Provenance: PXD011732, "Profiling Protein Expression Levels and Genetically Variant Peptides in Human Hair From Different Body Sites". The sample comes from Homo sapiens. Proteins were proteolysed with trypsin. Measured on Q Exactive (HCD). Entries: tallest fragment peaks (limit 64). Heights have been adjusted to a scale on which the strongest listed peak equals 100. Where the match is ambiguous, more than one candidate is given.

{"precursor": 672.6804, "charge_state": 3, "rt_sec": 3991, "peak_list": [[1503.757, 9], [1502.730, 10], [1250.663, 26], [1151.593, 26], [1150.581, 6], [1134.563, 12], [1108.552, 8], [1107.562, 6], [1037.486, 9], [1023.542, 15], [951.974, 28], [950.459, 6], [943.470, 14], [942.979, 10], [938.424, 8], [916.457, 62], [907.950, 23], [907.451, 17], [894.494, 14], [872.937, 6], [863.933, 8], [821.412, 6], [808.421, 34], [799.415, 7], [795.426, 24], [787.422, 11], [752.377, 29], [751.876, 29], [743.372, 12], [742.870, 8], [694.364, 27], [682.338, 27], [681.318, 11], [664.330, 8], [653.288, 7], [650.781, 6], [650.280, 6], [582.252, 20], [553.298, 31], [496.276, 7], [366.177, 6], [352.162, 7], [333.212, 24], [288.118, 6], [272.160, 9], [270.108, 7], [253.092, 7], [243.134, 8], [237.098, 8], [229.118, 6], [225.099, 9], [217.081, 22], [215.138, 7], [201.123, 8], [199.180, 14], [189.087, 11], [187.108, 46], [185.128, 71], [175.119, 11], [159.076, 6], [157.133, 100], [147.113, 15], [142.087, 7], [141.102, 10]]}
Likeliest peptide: LASELDHVQEVLEGYK(+58.01)K - 70% or none of these - 30%
Matched peaks: {"147.11": "y1", "157.13": "a2", "159.08": "internal AS", "185.13": "b2", "189.09": "internal SE-CO", "201.12": "internal LD-CO", "215.14": "internal EL-CO", "217.08": "internal SE", "225.10": "internal DH-CO", "229.12": "internal LD", "243.13": "internal EL", "253.09": "internal DH", "270.11": "internal ASE-H2O", "272.16": "b3", "288.12": "internal ASE", "333.21": "y2", "352.16": "internal DHV", "366.18": "internal LDH", "496.28": "y3", "553.30": "y4", "664.33": "y5-H2O", "682.34": "y5", "694.36": "y11²⁺", "742.87": "y12-H2O²⁺", "743.37": "y12-H2O²⁺ iso1", "751.88": "y12²⁺", "752.38": "b14-NH3²⁺", "795.43": "y6", "799.42": "y13-H2O²⁺", "808.42": "y13²⁺", "863.93": "y14-H2O²⁺", "872.94": "y14²⁺", "894.49": "y7", "907.45": "y15-H2O²⁺", "907.95": "y15-NH3²⁺", "916.46": "y15²⁺", "942.98": "y16-H2O²⁺", "943.47": "y16-NH3²⁺", "951.97": "y16²⁺", "1023.54": "y8", "1134.56": "y9-NH3", "1151.59": "y9", "1250.66": "y10"}